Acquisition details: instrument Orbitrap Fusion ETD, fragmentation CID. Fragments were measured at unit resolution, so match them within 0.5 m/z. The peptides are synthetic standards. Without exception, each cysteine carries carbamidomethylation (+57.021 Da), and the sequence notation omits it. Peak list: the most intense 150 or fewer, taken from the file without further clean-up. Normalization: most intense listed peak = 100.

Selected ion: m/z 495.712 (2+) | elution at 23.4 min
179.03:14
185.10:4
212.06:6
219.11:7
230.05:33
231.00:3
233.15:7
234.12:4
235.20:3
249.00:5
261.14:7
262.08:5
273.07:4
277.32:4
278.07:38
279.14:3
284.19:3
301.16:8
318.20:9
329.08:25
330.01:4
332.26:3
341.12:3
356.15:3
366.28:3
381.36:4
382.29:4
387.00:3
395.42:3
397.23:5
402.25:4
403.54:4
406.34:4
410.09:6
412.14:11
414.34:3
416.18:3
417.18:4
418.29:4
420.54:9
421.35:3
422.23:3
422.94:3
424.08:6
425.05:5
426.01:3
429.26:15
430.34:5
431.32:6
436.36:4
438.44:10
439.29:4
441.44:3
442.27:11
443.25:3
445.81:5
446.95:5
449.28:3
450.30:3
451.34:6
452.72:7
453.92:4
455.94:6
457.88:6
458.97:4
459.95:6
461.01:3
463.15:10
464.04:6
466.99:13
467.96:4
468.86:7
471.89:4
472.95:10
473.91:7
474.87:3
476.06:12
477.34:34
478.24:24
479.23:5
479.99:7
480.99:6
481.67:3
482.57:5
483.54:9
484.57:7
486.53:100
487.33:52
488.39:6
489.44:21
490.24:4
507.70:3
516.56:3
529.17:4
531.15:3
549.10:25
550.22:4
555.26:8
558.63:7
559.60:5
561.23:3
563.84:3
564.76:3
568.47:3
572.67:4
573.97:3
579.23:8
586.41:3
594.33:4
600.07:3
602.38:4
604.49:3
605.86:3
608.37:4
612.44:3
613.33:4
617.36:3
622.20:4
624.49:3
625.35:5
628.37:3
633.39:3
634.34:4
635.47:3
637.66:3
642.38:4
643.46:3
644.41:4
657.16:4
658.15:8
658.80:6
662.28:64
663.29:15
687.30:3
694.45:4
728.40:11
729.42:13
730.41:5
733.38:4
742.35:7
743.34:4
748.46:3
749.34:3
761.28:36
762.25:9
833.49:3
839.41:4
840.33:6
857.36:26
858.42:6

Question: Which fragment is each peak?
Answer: 412.14 = y3, 549.10 = y4, 662.28 = y5, 761.28 = y6, 438.44 = y7²⁺, 230.05 = b2, 329.08 = b3, 442.27 = b4, 579.23 = b5, 742.35 = b6, 857.36 = b7, 212.06 = b2-H2O, 561.23 = b5-H2O, 840.33 = b7-NH3, 301.16 = a3, 429.26 = b7²⁺ or y7-H2O²⁺, 486.53 = precursor-H2O²⁺, 443.25 = b4+i, 550.22 = y4+i, 663.29 = y5+i, 762.25 = y6+i

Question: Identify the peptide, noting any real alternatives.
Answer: DNVIHYDD
Reliability: 0.99

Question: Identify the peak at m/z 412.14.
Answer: m/z 412.14: y3, the last 3 residues (YDD), charge 1+.

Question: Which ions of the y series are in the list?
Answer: y3, y4, y5, y6 and y7.

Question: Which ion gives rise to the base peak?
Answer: Ion precursor-H2O²⁺ is the peak at m/z 486.53: the whole peptide after loss of water.